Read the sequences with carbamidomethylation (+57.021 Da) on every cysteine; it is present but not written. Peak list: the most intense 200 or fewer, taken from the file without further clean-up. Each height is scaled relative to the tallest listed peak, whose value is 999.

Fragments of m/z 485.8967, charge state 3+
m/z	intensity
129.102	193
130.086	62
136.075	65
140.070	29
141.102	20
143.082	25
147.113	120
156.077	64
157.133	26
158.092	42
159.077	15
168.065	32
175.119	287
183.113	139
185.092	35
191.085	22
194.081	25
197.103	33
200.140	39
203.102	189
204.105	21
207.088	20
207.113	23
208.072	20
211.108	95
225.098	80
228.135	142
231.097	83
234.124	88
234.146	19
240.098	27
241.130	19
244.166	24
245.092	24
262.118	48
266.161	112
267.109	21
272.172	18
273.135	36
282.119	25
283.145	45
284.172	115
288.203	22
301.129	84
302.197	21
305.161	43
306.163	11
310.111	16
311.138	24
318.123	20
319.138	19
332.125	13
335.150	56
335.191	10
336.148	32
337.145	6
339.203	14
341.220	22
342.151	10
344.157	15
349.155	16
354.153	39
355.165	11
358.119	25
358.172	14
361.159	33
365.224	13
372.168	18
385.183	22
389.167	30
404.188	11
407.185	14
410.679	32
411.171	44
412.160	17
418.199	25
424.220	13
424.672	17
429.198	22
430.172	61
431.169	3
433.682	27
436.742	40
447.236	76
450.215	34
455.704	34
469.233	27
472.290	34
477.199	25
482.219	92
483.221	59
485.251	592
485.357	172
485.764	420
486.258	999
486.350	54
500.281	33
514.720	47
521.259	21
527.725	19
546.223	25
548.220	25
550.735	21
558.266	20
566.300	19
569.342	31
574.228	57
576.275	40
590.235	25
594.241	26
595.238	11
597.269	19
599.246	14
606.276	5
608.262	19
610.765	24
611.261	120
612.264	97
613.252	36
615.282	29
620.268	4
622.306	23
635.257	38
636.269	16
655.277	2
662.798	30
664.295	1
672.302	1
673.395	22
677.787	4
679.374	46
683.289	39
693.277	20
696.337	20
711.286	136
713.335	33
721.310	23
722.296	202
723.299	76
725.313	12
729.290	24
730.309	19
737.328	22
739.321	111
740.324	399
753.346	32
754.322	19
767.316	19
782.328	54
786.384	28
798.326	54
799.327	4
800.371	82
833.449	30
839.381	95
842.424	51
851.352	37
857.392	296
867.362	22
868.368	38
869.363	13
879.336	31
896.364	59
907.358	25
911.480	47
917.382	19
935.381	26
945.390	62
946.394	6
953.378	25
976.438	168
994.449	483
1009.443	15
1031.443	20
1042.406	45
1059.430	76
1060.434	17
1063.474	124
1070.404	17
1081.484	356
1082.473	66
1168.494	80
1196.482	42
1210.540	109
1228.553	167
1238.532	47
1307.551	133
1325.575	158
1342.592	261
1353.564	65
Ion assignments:
y1 +K	147.113
y2 +H	284.172
y3 +Y	447.236
y4 +E	576.275
y5 +H	713.335
y6 +S	800.371
y7 +G	857.392
y7 2+	429.198
y8 +H	994.449
y9 +S	1081.484
y10 +F	1228.553
y11 +N	1342.592
b2 +LN	228.135
b9	1009.443
y1-H2O	129.102
y1-NH3	130.086
y2-H2O	266.161
y4-H2O	558.266
y7-H2O	839.381
y8-H2O	976.438
y9-H2O	1063.474
y10-H2O	1210.540
y11-NH3	1325.575
y11-H2O 2+	662.798
b2-NH3	211.108
b3-NH3	358.172
a2	200.140
internal-SHG	282.119
internal-FSH-H2O	354.153
internal-FSH	372.168
internal-HEY-H2O	412.160
internal-HEY	430.172
immonium Y	136.075
Top candidate: LNFSHGSHEYHK
Reliability: very high, 99%
Could also be: nothing close
Chemical formula: C65H90N20O19
Precursor error: -0.6 ppm
Explained intensity: 31%
Backbone bonds with an ion: 11 of 11
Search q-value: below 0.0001
Residues the ladder does not order: none
Further peaks fit a co-eluting peptide: TEQEFCR (2+), giving y1 175.119, b2 231.097, y2 335.150, y3 482.219, y4 611.261, y5 739.321, y6 868.368

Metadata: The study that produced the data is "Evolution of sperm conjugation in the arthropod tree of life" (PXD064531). Sample conditions: organism: Cuerna striata; material: spermatostyles (pooled from several males); extract: SDS-PAGE gel slice, in-gel tryptic digest; fraction: gel slice 3. Protease: trypsin. Run on Orbitrap Fusion Lumos.